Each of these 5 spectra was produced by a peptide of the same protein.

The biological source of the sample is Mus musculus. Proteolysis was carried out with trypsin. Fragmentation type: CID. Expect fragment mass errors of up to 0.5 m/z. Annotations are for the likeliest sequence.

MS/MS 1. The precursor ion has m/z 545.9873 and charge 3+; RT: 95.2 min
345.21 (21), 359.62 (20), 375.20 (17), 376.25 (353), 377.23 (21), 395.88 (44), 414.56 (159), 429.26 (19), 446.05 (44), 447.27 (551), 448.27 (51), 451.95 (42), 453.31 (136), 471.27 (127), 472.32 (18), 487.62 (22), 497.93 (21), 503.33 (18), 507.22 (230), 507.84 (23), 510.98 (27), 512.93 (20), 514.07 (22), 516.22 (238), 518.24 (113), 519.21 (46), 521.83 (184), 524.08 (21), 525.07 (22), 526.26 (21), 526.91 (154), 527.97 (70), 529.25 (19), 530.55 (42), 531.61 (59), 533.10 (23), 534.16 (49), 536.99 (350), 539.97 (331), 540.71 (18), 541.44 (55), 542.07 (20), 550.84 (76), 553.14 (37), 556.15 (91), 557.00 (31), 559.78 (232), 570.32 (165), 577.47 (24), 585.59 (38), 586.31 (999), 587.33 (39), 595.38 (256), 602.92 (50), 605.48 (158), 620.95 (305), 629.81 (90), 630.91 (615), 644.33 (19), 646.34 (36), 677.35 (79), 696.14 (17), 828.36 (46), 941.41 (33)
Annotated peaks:
y1 376.25
y2 447.27
y3 518.24
y4 605.48
b9 2+ 559.78
b11 2+ 630.91
b4-H2O 570.32
b8-H2O 2+ 507.22
b10-H2O 2+ 586.31
parent-H2O 3+ 539.97
y1 M+1 377.23
y2 M+1 448.27
y3 M+1 519.21
Call: [TMT6plex]-SLGTWGSLSAAK[TMT6plex]
Conf.: confident

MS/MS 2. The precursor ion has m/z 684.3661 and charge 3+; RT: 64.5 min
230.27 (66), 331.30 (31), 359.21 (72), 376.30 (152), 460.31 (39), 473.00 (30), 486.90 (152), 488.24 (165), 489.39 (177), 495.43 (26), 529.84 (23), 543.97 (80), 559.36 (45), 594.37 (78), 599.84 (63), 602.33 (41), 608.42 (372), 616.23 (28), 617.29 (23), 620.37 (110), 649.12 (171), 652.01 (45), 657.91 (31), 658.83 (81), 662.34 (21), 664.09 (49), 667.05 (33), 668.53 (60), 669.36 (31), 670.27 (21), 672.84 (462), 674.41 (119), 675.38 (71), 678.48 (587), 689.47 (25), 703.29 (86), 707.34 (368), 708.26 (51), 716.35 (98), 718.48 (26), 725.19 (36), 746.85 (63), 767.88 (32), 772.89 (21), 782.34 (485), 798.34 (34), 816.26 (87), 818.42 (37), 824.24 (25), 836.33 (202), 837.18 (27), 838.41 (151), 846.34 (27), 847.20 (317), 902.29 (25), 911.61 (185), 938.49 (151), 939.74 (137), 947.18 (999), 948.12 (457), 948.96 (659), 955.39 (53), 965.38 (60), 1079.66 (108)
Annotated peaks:
y1 376.30
y2 489.39
y3 620.37
y4 707.34
y5 836.33
y6 965.38
y7 1079.66
y10 2+ 718.48
y11 2+ 746.85
y13 2+ 847.20
b2 488.24
b3 559.36
b4 616.23
b5 703.29
b6 816.26
b7 2+ 486.90
b8 2+ 543.97
b9 2+ 608.42
b10 2+ 672.84
b11 2+ 716.35
y3-H2O 602.33
y4-H2O 689.47
y5-H2O 818.42
b6-H2O 798.34
a1 331.30
a2 460.31
y12 2+ or b12 2+ 782.34
parent-H2O 3+ 678.48
y4 M+1 708.26
y5 M+1 837.18
Call: [TMT6plex]-EEAGSLRNEESMLK[TMT6plex]
Conf.: confident

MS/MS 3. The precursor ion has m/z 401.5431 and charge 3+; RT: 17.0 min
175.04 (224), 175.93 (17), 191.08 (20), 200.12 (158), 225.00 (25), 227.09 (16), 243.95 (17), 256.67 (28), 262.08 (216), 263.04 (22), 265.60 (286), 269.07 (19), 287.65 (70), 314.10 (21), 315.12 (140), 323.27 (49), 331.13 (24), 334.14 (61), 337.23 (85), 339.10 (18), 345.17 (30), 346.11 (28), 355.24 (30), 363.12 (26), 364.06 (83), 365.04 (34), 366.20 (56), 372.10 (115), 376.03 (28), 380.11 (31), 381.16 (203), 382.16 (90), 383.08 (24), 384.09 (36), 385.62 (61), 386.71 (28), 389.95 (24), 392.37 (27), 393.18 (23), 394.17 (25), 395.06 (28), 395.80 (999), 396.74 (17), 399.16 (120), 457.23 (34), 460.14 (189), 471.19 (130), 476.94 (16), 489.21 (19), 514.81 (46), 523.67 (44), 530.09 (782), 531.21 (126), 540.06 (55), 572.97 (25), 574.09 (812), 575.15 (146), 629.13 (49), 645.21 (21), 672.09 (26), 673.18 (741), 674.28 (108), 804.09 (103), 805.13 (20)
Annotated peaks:
y1 175.04
y2 262.08
y3 399.16
y3 2+ 200.12
y4 530.09
y4 2+ 265.60
y5 629.13
y5 2+ 315.12
y6 2+ 372.10
b1 331.13
b2 460.14
b3 574.09
b4 673.18
b4 2+ 337.23
b5 804.09
b6 2+ 471.19
b7 2+ 514.81
y3-H2O 381.16
parent-H2O 3+ 395.80
y4 M+1 531.21
b3 M+1 575.15
b4 M+1 674.28
b5 M+1 805.13
Call: [TMT6plex]-TENVMHSR
Conf.: confident

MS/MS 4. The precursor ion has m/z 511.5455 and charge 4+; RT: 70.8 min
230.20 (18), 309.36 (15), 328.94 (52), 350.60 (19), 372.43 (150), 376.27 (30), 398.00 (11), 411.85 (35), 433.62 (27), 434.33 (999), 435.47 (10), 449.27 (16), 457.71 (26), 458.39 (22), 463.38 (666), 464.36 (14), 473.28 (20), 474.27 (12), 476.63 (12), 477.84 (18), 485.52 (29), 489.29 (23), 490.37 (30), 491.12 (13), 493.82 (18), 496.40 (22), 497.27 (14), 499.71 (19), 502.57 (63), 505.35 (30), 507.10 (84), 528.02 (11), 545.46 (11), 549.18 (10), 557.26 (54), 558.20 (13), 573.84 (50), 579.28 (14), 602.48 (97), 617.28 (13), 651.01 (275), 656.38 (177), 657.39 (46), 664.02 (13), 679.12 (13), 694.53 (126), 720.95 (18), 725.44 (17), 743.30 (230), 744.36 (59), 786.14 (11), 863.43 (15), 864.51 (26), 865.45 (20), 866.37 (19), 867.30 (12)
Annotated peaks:
y1 376.27
y9 2+ 573.84
y10 2+ 602.48
y11 2+ 651.01
y11 3+ 434.33
y12 2+ 694.53
y12 3+ 463.38
y13 3+ 496.40
b3 557.26
b5 743.30
b5 2+ 372.43
b4 or b12 2+ 656.38
parent-H2O 4+ 507.10
b3 M+1 558.20
b5 M+1 744.36
Call: [TMT6plex]-VDIVSPGGDNAGSLRK[TMT6plex]
Conf.: confident

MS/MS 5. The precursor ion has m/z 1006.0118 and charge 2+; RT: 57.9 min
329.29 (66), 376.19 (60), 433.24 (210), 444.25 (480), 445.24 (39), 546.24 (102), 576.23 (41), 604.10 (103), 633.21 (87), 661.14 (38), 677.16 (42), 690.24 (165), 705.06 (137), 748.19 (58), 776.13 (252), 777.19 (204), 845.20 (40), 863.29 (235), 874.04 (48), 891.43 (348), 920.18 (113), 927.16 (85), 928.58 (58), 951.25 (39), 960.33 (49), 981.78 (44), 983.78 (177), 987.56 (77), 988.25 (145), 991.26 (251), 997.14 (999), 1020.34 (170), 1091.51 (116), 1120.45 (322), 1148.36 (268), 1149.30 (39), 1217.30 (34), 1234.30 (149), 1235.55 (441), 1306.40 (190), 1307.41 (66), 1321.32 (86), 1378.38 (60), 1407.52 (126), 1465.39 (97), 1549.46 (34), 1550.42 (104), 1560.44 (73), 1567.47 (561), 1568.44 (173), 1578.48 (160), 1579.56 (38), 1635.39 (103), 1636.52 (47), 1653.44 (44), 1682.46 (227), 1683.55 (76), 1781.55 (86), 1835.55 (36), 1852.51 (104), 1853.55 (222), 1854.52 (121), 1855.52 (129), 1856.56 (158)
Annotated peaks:
y1 376.19
y2 433.24
y3 546.24
y4 633.21
y5 690.24
y7 891.43
y8 1020.34
y9 1091.51
y10 1148.36
y11 1235.55
y12 1306.40
y13 1407.52
y14 1567.47
y15 1682.46
b2 444.25
b3 604.10
b4 705.06
b5 776.13
b6 863.29
b7 920.18
b8 991.26
b9 1120.45
b10 1234.30
b11 1321.32
b12 1378.38
b13 1465.39
b14 1578.48
b15 1635.39
y14-H2O 1549.46
b6-H2O 845.20
b14-H2O 1560.44
a3 576.23
a4 677.16
a5 748.19
y14-NH3 or a14 1550.42
parent-H2O 2+ 997.14
b2 M+1 445.24
y10 M+1 1149.30
y12 M+1 1307.41
y14 M+1 1568.44
b14 M+1 1579.56
b15 M+1 1636.52
y15 M+1 1683.55
Call: [TMT6plex]-VDC[Carbamidomethyl]TASGAENSGSLGK[TMT6plex]
Conf.: confident

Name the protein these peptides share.
G protein-regulated inducer of neurite outgrowth 1 (Gprin1, Q3UNH4).

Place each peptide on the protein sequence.
EEAGSLRNEESMLK (122-135), VDCTASGAENSGSLGK (154-169), VDIVSPGGDNAGSLRK (178-193), TENVMHSR (206-213), SLGTWGSLSAAK (440-451).

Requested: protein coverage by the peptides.
Sequence coverage is 7% (66 of 932 residues).